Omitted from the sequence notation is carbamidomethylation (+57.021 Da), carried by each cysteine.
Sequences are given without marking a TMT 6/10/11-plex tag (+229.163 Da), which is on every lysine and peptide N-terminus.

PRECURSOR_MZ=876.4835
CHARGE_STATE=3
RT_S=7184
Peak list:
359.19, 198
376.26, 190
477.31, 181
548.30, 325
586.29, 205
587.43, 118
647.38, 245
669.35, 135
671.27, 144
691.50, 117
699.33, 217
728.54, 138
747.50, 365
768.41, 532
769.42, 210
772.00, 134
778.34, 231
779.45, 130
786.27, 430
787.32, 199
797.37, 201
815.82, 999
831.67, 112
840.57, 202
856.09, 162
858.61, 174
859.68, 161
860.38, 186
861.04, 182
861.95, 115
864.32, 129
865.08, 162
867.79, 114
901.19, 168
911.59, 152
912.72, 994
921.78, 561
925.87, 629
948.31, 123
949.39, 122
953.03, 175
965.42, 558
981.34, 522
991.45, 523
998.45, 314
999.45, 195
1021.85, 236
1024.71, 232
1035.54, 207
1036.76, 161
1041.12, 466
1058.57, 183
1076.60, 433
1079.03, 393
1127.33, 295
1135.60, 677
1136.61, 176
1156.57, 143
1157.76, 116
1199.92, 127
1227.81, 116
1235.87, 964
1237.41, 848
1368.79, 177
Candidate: no peptide assigned
Precursor neutral mass: 2626.429 Da

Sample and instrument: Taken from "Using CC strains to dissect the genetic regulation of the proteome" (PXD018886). Organism: Mus musculus. Conditions of this sample: material: liver; strain: Collaborative Cross inbred strains (mixed); mixed: 10 Collaborative Cross mice of both sexes plus pooled reference channel. Proteins were proteolysed with trypsin. Acquisition details: instrument Orbitrap Fusion Lumos, fragmentation CID. Fragment tolerance: 0.5 m/z.